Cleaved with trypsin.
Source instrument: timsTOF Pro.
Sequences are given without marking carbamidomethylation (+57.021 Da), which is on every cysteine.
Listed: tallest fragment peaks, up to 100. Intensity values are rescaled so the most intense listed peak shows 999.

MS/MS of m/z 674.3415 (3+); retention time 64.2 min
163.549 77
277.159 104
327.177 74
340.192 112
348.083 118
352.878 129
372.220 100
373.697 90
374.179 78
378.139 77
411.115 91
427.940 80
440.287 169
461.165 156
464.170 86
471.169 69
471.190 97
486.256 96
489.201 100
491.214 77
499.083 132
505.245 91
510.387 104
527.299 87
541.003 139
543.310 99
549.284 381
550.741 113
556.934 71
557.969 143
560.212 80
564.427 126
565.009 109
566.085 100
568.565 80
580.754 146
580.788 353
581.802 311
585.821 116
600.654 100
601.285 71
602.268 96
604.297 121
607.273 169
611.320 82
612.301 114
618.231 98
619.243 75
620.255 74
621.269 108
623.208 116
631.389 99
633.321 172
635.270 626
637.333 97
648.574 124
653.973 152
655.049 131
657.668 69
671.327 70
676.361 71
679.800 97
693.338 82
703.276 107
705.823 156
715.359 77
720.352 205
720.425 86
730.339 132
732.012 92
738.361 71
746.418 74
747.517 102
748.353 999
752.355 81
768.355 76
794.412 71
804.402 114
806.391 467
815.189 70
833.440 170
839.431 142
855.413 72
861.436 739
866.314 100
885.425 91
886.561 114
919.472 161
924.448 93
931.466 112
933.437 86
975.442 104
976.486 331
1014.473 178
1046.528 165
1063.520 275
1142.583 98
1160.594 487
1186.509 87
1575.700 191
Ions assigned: 549.284 -> y5 | 806.391 -> y7 +QE | 919.472 -> y8 +L | 976.486 -> y9 +G | 1063.520 -> y10 +S | 1160.594 -> y11 +P | 580.788 -> y11^2 | 637.333 -> y12^2 +L | 635.270 -> b5 | 748.353 -> b6 +L | 861.436 -> b7 +L | 1142.583 -> y11-H2O | 471.169 -> b4-NH3 | 618.231 -> b5-NH3 | 730.339 -> b6-H2O | 607.273 -> a5 | 720.352 -> a6 | 833.440 -> a7 | 491.214 -> int. DDFL | 612.301 -> int. PSGLQE
Proposed sequence: KEDDFLLPSGLQESSVEK [highly likely]
PTMs: none; Elemental formula: C88H141N21O33; Calculated mass: 2020.0001 Da; Precursor mass error: +1.3 ppm